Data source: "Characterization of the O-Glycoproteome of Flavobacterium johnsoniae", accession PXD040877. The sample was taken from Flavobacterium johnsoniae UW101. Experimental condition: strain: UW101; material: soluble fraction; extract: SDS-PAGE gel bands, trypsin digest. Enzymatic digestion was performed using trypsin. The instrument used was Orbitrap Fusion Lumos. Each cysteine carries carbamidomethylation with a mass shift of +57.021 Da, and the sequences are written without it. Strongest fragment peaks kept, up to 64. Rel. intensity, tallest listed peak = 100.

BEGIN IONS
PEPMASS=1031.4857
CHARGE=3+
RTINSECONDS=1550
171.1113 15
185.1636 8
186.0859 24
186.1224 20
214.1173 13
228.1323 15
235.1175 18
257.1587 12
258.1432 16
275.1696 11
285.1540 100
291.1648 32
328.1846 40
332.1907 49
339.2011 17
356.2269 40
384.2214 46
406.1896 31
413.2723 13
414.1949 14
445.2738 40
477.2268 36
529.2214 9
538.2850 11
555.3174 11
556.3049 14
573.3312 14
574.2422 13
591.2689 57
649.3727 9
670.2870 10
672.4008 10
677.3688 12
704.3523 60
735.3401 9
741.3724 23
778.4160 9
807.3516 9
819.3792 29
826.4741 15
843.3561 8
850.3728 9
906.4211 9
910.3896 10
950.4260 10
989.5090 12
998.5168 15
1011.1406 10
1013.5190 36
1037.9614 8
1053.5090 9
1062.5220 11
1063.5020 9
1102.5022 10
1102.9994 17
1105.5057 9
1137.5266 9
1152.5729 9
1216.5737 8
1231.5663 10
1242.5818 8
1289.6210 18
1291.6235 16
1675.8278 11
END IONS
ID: VANVVGHTM[+15.9949]QYHPHGDASIGDAM[+15.9949]VQIGQK
Reliability: confident
Other contenders: none found
PTMs: oxidation on M9 and oxidation on M23
Calculated mass: 3091.4604 Da
Backbone bonds with an ion: 13 of 28
Source protein: DNA topoisomerase (ATP-hydrolyzing) (Fjoh_2475, A5FH14)
Taxon: Flavobacterium johnsoniae
Stretches of unproven order: V1-A2, V5-H7, M9-Q10, H12-I19, G20-M23, Q28-K29
What each peak is: 285.1540 [b3], 332.1907 [y3], 384.2214 [b4], 445.2738 [y4], 356.2269 [a4], 258.1432 [y2-NH3], 998.5168 [y10-CH4SO], 826.4741 [y8-CH4SO], 171.1113 [b2], 573.3312 [y5], 556.3049 [y5-NH3], 257.1587 [a3], 677.3688 [b7], 989.5090 [b10-CH4SO], 1675.8278 [y17-CH4SO], 1062.5220 [y10], 275.1696 [y2], 950.4260 [b18-H2O 2+], 672.4008 [y6], 1053.5090 [b10], 1152.5729 [b11-CH4SO], 649.3727 [a7], 778.4160 [b8], 1216.5737 [b11]